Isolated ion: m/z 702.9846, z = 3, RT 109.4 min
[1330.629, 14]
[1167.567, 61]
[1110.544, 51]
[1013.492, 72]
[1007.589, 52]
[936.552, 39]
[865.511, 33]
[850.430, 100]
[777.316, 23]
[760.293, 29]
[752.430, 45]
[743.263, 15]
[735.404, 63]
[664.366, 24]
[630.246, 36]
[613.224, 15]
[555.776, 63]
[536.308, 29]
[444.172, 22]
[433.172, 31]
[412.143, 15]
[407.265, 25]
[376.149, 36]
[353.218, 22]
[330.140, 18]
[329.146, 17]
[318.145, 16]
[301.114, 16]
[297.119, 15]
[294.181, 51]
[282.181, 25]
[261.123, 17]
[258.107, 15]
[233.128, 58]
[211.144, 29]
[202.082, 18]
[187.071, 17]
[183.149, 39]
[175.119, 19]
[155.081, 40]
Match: NSQGQDFYGPYDAQELFK
Confidence: 99%
Also possible: nothing close
Mods: none
Chemical formula: C95H131N23O32
Precursor error: -0.5 ppm
Explained intensity: 74%
Bonds covered: 13 of 17
Observed mass: 2105.932 Da
Fragment assignments:
[1330.629, 14] y11
[1167.567, 61] y10
[1110.544, 51] y9
[1013.492, 72] y8
[1007.589, 52] ?
[936.552, 39] ?
[865.511, 33] ?
[850.430, 100] y7
[777.316, 23] b7
[760.293, 29] b7-NH3
[752.430, 45] ?
[743.263, 15] ?
[735.404, 63] y6
[664.366, 24] y5
[630.246, 36] b6
[613.224, 15] b6-NH3
[555.776, 63] y9^2
[536.308, 29] y4
[444.172, 22] int(DAQE)
[433.172, 31] int(GPYD)
[412.143, 15] ?
[407.265, 25] y3
[376.149, 36] int(PYD)
[353.218, 22] ?
[330.140, 18] b3
[329.146, 17] int(AQE)
[318.145, 16] int(YGP)
[301.114, 16] int(GQD)
[297.119, 15] ?
[294.181, 51] y2
[282.181, 25] ?
[261.123, 17] int(PY)
[258.107, 15] int(QE)
[233.128, 58] int(PY-CO)
[211.144, 29] ?
[202.082, 18] b2
[187.071, 17] int(DA)
[183.149, 39] ?
[175.119, 19] ?
[155.081, 40] int(GP)

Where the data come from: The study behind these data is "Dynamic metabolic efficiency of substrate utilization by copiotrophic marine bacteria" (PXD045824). Species listed for the study: Alteromonas macleodii and Ruegeria pomeroyi DSS-3. Sample conditions: strain: DSS-3; material: cells; medium: acetate. Enzymatic digestion was performed using trypsin. The data come from Orbitrap Fusion.